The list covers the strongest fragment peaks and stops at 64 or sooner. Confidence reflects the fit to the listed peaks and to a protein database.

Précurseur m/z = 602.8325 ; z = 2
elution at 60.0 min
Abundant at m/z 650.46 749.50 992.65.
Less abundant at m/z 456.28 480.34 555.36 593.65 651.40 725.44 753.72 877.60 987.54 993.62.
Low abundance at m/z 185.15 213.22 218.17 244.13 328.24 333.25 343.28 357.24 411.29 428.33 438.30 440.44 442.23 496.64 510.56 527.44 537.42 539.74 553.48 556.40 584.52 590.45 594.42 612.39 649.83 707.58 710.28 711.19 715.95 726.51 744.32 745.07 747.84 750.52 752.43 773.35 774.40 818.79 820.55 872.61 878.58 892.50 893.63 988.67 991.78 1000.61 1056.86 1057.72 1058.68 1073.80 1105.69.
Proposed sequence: VLDGAVGIFDAK
Match confidence: 0.99
Mods: none; Molecular formula: C55H89N13O17; Theoretical neutral mass: 1203.6499 Da; Share of listed intensity explained: 76%; From protein: Elongation factor G (fusA, A0A1M5ZRX4); Position in protein: 111-122
Fragment ions: 185.15: a2, 213.22: b2, 218.17: y2, 328.24: b3, 333.25: y3, 357.24: a4, 428.33: a5, 438.30: b5-H2O, 456.28: b5, 480.34: y4, 527.44: a6, 537.42: b6-H2O, 555.36: b6, 556.40: b6 isotope, 612.39: b7, 650.46: y6, 651.40: y6 isotope, 707.58: b8-H2O, 725.44: b8, 726.51: b8 isotope, 749.50: y7, 750.52: y7 isotope, 820.55: y8, 872.61: b9, 877.60: y9, 878.58: y9 isotope, 987.54: b10, 988.67: b10 isotope, 992.65: y10, 993.62: y10 isotope, 1058.68: b11, 1105.69: y11

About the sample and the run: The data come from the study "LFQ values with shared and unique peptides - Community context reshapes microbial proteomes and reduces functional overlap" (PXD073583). The sample: medium: YCFA medium. Proteolysis was carried out with trypsin. Fragmentation | CID. The fragment scans are low resolution (about ±0.5 m/z).